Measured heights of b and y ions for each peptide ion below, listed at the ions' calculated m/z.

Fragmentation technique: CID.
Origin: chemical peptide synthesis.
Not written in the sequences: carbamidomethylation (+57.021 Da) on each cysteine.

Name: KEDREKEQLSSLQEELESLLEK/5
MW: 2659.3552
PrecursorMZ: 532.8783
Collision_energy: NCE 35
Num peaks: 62
177.096 1 b4+++
187.090 1 b3++
195.123 2 y3++
220.110 1 b5+++
258.145 16 b2
265.140 1 b4++
276.155 29 y2
295.181 9 y5++
305.823 1 b7+++
348.509 1 b8+++
359.703 17 y6++
373.172 4 b3
386.203 6 b9+++
389.239 65 y3
393.709 49 b6++
415.214 5 b10+++
416.245 69 y7++
444.225 11 b11+++
458.230 312 b7++
480.766 24 y8++
481.919 135 b12+++
502.324 42 y4
522.259 50 b8++
524.606 181 b13+++
529.273 1 b4
545.287 13 y9++
567.620 281 b14+++
578.801 6 b9++
589.356 135 y5
609.317 6 y10++
610.634 999 b15+++
622.318 6 b10++
658.315 5 b5
665.833 15 b11++
665.859 15 y11++
668.356 8 y17+++
691.343 76 b17+++
709.375 6 y12++
711.370 7 y18+++
718.398 236 y6
720.354 68 b18+++
722.376 22 b12++
752.891 7 y13++
758.048 80 b19+++
763.404 1 y19+++
786.405 14 b13++
786.410 14 b6
795.743 33 b20+++
801.747 1 y20+++
809.433 4 y14++
831.482 112 y7
838.757 5 b21+++
850.926 7 b14++
873.462 1 y15++
915.447 13 b15++
915.453 13 b7
960.525 13 y8
1036.511 1 b17++
1080.027 1 b18++
1089.567 7 y9
1144.603 1 y19++
1156.596 1 b9

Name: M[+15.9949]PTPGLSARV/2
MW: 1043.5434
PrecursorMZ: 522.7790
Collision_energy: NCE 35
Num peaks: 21
245.095 430 b2
273.174 2 y5++
274.187 15 y2
301.685 3 y6++
345.224 45 y3
346.143 229 b3
350.211 82 y7++
400.735 433 y8++
432.257 282 y4
443.196 4 b4
449.261 28 y9++
464.239 99 b9++
545.341 39 y5
602.362 68 y6
613.301 24 b6
699.415 999 y7
700.333 340 b7
771.371 7 b8
800.462 148 y8
897.515 37 y9
927.472 1 b9

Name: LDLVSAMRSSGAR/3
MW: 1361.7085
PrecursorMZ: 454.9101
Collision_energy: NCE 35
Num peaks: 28
152.092 1 y3++
175.119 8 y1
195.608 1 y4++
229.118 132 b2
239.124 2 y5++
246.156 2 y2
303.178 7 y3
317.175 12 y6++
342.202 83 b3
382.695 40 y7++
390.210 9 y4
418.214 74 y8++
441.271 79 b4
443.744 49 b8++
461.730 369 y9++
477.242 28 y5
487.260 4 b9++
511.264 244 y10++
528.303 12 b5
530.776 7 b10++
559.287 17 b11++
567.806 999 y11++
599.340 22 b6
625.320 233 y12++
633.343 12 y6
730.380 3 b7
764.383 1 y7
1117.567 1 b11

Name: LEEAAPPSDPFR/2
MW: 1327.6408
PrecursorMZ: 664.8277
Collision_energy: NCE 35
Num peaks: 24
243.134 33 b2
322.187 8 y2
372.177 43 b3
408.206 49 y7++
419.240 47 y3
443.214 46 b4
479.243 4 y9++
514.251 336 b5
534.267 24 y4
543.764 22 y10++
608.286 10 y11++
611.304 20 b6
621.299 12 y5
708.356 3 b7
718.352 37 y6
795.388 7 b8
815.405 999 y7
886.442 78 y8
910.415 30 b9
957.479 29 y9
1007.468 2 b10
1086.521 45 y10
1154.536 5 b11
1215.564 1 y11

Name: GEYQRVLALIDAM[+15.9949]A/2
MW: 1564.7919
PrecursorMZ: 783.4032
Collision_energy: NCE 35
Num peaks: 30
237.090 45 y2
308.127 36 y3
350.135 1 b3
423.154 276 y4
423.727 45 b7++
459.246 6 b8++
478.193 2 b4
515.788 19 b9++
536.238 227 y5
572.330 13 b10++
608.840 34 y11++
629.843 32 b11++
634.294 24 b5
649.323 171 y6
665.362 53 b12++
690.371 24 y12++
720.360 164 y7
733.363 53 b6
738.879 145 b13++
833.444 39 y8
846.447 229 b7
917.484 202 b8
932.512 9 y9
1030.568 438 b9
1088.613 7 y10
1143.652 999 b10
1216.672 4 y11
1258.679 51 b11
1329.716 78 b12
1379.735 1 y12

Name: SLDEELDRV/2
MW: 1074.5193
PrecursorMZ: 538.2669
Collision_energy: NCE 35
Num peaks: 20
201.123 254 b2
251.653 1 y4++
274.187 106 y2
316.150 170 b3
316.174 170 y5++
380.695 4 y6++
389.214 330 y3
438.209 90 y7++
445.193 114 b4
479.727 945 b8++
494.751 31 y8++
502.298 381 y4
574.235 128 b5
631.341 311 y5
687.320 107 b6
760.384 229 y6
802.346 77 b7
875.411 999 y7
958.448 199 b8
988.495 2 y8

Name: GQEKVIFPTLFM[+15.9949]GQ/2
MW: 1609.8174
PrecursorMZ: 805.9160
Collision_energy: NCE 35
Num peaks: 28
315.130 22 b3
351.133 53 y3
443.225 45 b4
450.253 2 b8++
498.202 150 y4
542.293 196 b5
557.319 11 b10++
611.286 70 y5
630.853 26 b11++
655.377 917 b6
704.371 105 b12++
712.333 33 y6
713.376 59 y12++
732.881 35 b13++
777.405 26 y13++
802.446 3 b7
809.386 15 y7
899.499 36 b8
956.455 999 y8
1000.546 60 b9
1069.539 105 y9
1113.630 223 b10
1168.607 33 y10
1260.699 93 b11
1296.702 16 y11
1407.734 28 b12
1425.745 9 y12
1464.755 13 b13

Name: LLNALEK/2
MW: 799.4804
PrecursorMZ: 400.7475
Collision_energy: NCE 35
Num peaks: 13
147.113 12 y1
227.175 285 b2
276.155 16 y2
287.663 2 y5++
341.218 26 b3
344.205 6 y6++
389.239 25 y3
412.255 12 b4
460.277 47 y4
525.340 10 b5
574.320 999 y5
654.382 18 b6
687.404 115 y6

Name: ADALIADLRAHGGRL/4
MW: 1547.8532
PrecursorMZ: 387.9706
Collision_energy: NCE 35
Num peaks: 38
132.102 1 y1
173.116 1 y3++
180.440 1 y5+++
187.071 76 b2
201.627 1 y4++
204.119 1 y6+++
256.153 6 y7+++
258.108 25 b3
270.156 2 y5++
288.203 1 y2
293.847 180 y8+++
305.675 1 y6++
332.190 8 y9+++
345.224 1 y3
355.869 121 y10+++
371.193 23 b4
393.563 241 y11+++
402.219 8 b12+++
402.246 8 y4
421.226 1 b13+++
431.258 233 y12+++
440.267 36 y8++
454.937 999 y13+++
470.267 1 b9++
473.260 1 b14+++
484.277 11 b5
493.279 215 y14+++
497.781 73 y9++
533.299 148 y10++
539.305 1 y5
555.314 2 b6
574.315 1 b11++
589.841 73 y11++
602.825 1 b12++
610.342 1 y6
631.336 1 b13++
646.383 5 y12++
670.341 12 b7

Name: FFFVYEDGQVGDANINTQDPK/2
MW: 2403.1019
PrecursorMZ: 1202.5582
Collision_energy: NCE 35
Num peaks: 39
359.193 20 y3
442.213 48 b3
487.251 24 y4
541.281 35 b4
558.270 2 y10++
588.299 69 y5
636.315 2 y12++
700.344 2 y13++
702.342 244 y6
704.344 58 b5
786.368 6 y15++
815.426 105 y7
833.387 69 b6
850.890 4 y16++
929.469 297 y8
932.421 57 y17++
948.414 86 b7
981.956 51 y18++
1000.506 180 y9
1005.435 48 b8
1115.533 203 y10
1129.024 7 y20++
1133.494 217 b9
1172.554 999 y11
1232.562 329 b10
1271.623 383 y12
1289.584 50 b11
1399.681 50 y13
1404.611 81 b12
1456.703 205 y14
1475.648 101 b13
1571.730 202 y15
1589.691 45 b14
1700.772 104 y16
1702.775 171 b15
1816.818 45 b16
1863.836 92 y17
1917.865 18 b17
1962.904 4 y18